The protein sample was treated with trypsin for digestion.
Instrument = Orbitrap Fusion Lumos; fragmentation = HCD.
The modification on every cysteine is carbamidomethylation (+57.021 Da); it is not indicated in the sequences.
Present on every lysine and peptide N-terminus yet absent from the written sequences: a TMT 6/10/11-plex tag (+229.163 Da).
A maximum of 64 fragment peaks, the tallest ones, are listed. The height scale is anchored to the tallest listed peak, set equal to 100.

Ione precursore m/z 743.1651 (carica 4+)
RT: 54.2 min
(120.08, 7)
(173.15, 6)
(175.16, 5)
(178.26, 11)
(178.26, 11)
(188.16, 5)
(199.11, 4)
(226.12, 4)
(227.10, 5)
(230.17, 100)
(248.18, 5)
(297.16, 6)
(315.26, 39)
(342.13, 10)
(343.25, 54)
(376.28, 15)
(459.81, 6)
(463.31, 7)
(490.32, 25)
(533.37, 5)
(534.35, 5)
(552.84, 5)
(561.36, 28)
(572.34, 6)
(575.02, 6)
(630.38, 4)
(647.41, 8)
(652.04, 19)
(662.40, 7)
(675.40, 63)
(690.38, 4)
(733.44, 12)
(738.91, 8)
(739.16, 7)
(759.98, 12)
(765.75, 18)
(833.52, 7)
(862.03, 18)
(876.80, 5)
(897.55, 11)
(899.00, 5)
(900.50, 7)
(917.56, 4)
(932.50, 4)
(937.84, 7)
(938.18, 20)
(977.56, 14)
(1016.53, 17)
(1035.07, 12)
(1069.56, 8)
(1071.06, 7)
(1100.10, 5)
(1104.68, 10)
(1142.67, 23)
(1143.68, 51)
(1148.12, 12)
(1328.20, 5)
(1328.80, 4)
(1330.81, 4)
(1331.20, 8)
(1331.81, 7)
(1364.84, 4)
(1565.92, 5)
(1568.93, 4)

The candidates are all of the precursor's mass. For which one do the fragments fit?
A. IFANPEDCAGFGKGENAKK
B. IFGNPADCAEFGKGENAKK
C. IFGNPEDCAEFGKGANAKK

A, i.e. IFANPEDCAGFGKGENAKK. b and y ions matched in the spectrum: 20 for A, 8 for B and 4 for C.

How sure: 99%
Fragment ions: y(1) at 376.28; y(4)(2+) at 459.81; y(6) at 1104.68; y(6)(2+) at 552.84; y(8)(2+) at 759.98; y(9)(2+) at 833.52; y(10)(2+) at 862.03; y(10)(3+) at 575.02; y(11)(2+) at 897.55; y(12)(2+) at 977.56; y(12)(3+) at 652.04; y(13)(2+) at 1035.07; y(13)(3+) at 690.38; y(15)(2+) at 1148.12; y(15)(3+) at 765.75; b(1) at 343.25; b(2) at 490.32; b(3) at 561.36; b(4) at 675.40; b(7) at 1016.53; a(1) at 315.26; a(3) at 533.37; a(4) at 647.41; prec-17(4+) at 738.91; internal PE-28 at 199.11; internal PE at 227.10; internal PED at 342.13; immonium F at 120.08; cleaved tag at 230.17; prec-17(4+) isotope at 739.16
Likely co-fragmented peptide: IPQAIAQASK [z=2] - y(2) at 463.31; y(3) at 534.35; y(4) at 662.40; y(5) at 733.44; y(7) at 917.56; y(9) at 1142.67